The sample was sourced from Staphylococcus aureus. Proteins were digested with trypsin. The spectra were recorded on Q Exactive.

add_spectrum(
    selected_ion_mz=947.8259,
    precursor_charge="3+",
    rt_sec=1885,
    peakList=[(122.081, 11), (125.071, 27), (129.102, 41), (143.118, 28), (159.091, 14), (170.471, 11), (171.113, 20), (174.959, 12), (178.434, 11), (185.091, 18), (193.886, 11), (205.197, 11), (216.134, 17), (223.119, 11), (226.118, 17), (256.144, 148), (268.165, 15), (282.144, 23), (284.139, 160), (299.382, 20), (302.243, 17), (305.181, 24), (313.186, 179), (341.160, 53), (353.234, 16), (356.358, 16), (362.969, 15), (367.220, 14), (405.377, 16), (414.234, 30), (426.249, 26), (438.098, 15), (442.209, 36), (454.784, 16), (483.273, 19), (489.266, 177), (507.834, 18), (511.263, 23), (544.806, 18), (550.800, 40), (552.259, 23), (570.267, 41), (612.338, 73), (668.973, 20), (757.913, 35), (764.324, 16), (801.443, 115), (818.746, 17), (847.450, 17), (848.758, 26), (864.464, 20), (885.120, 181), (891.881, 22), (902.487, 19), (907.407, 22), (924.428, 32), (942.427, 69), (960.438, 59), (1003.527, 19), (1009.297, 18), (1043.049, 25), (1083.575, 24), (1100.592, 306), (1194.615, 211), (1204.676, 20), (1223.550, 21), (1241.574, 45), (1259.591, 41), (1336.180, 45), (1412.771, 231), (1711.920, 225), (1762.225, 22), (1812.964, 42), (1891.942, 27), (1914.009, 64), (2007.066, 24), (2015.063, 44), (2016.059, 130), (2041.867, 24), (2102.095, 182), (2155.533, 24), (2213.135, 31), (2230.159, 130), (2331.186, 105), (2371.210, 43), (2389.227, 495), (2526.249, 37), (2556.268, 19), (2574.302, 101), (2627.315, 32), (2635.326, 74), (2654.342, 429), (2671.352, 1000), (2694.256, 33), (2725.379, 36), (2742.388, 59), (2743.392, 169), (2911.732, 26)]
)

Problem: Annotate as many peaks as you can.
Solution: 2671.352 y26, 2654.342 y26-NH3, 1100.592 y11, 1412.771 y14, 1711.920 y17, 1194.615 y24 2+, 2102.095 y21, 313.186 int PSK, 489.266 y5, 2743.392 y27 13C, 284.139 int PW, 256.144 int PW-CO, 2230.159 y22, 801.443 y8, 2331.186 y23, 2574.302 y25, 612.338 int PTTPSK, 1914.009 y19, 2742.388 y27, 341.160 int PWG, 1336.180 y26 2+, 2015.063 y20, 2371.210 y24-NH3, 1812.964 y18, 129.102 y1-H2O, 570.267 int PWGTQ, 550.800 y11 2+, 2725.379 y27-NH3, 442.209 int PWGT, 2213.135 y22-NH3, 414.234 int TPSK, 143.118 a2, 1083.575 y11-NH3, 305.181 y3, 511.263 b5, 171.113 b2, 902.487 y9, 2556.268 y25-H2O, 483.273 a5, 185.091 int PS, 847.450 y17-H2O 2+, 216.134 int SK, 268.165 b3, 159.091 imm(W)

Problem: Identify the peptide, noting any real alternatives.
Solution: VAPWGTQSTTTPTTPSKPTTPSKPSTGK
Certainty: 0.99
Next best: n/a

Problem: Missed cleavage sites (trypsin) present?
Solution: The peptide contains none.

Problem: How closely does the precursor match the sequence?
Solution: Theoretical m/z 947.8258; mass error +0.1 ppm.

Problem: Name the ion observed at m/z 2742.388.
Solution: At m/z 2742.388: y27, corresponding to the last 27 residues (APWGTQSTTTPTTPSKPTTPSKPSTGK), charge 1+.